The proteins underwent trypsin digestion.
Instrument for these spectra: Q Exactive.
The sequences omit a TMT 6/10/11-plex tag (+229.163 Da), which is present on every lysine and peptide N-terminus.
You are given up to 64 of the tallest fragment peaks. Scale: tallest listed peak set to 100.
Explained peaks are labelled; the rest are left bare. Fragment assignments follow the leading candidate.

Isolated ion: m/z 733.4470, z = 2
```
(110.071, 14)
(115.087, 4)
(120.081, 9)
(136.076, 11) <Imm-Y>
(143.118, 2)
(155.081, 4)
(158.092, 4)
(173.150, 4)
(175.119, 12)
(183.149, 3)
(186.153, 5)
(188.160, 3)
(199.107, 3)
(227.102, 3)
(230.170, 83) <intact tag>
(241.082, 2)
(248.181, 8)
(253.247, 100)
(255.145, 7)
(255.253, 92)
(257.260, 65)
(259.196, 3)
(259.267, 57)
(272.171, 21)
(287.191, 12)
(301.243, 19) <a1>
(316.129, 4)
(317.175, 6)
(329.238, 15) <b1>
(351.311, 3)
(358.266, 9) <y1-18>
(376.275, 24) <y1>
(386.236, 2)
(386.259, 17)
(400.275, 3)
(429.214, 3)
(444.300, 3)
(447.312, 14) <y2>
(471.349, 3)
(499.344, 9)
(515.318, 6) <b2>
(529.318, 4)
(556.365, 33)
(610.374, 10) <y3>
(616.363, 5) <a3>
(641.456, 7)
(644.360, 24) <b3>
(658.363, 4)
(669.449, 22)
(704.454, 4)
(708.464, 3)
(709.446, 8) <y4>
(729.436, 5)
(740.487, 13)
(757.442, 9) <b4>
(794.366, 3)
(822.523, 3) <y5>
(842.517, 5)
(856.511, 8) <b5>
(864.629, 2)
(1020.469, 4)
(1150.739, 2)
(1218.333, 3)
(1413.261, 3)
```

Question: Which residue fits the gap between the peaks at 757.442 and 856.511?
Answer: Peak-to-peak difference 99.069; matches valine (V), residue mass 99.068.

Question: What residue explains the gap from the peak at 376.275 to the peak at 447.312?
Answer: A residue mass of 71.037, that of alanine (A), matches the observed gap of 71.037.

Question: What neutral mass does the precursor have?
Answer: By the relation M = (m/z − 1.00728) × 2, M is 1464.879 Da.

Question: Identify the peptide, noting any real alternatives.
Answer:
1. VWEIVYAK [high, 99%]

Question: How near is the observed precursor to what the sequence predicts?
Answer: Against the calculated m/z of 733.4446, the error is +3.3 ppm.

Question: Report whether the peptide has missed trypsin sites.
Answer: The peptide contains none.